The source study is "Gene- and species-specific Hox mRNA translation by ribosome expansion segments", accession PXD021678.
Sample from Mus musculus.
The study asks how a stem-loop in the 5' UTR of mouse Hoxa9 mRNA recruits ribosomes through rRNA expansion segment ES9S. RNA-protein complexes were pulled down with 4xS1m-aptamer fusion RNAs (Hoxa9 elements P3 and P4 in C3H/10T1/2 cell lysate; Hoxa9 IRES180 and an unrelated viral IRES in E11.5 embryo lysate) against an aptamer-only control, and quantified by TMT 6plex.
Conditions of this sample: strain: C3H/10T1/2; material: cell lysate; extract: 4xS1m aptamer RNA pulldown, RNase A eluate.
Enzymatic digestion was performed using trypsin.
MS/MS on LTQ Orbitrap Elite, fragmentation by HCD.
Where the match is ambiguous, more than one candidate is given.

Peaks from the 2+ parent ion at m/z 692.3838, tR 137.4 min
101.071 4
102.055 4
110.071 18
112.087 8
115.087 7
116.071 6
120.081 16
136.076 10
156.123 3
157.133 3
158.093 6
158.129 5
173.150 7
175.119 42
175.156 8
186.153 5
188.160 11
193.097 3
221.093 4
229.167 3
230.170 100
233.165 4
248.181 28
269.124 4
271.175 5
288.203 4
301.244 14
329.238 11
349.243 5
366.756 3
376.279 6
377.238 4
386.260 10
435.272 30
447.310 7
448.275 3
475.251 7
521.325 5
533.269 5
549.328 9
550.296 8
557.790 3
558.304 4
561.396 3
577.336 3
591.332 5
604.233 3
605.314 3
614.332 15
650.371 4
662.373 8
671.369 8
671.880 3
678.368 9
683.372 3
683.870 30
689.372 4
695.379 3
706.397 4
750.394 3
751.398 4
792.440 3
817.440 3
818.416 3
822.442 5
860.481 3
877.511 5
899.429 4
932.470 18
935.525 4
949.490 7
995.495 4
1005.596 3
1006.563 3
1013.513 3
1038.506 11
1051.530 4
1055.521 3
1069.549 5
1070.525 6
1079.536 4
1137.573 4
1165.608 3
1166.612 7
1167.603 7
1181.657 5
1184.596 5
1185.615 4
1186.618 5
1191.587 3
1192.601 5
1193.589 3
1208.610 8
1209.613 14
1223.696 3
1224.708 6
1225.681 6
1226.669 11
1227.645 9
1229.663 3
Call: [TMT6plex]-VGYERDFLR (0.99)
Mods: a TMT 6/10/11-plex tag on the N-terminus
Molecular formula: C60[13C]4H99N16[15N]O17
Intensity explained: 51%
Source protein: Luc7-like protein 3 (Luc7l3, Q5SUF2)
Location: 79-87
Protein's organism: Mus musculus
Observed mass: 1382.753 Da
Order not shown by the fragments: none
Peak assignments: y1 at 175.119, y2 at 288.203, y3 at 435.272, y4 at 550.296, y5 at 706.397, y8 at 1055.521, b1 at 329.238, b2 at 386.260, b3 at 549.328, b4 at 678.368, b6 at 949.490, b6 2+ at 475.251, y1-NH3 at 158.093, y2-NH3 at 271.175, y4-NH3 at 533.269, y5-NH3 at 689.372, y6-NH3 at 818.416, y8-NH3 at 1038.506, b5-NH3 at 817.440, b6-NH3 at 932.470, b7-NH3 at 1079.536, a1 at 301.244, a3 at 521.325, a4 at 650.371, parent-H2O 2+ at 683.372, parent-NH3 2+ at 683.870, imm E at 102.055, imm R-NH3 at 112.087, imm F at 120.081, imm Y at 136.076, whole tag at 230.170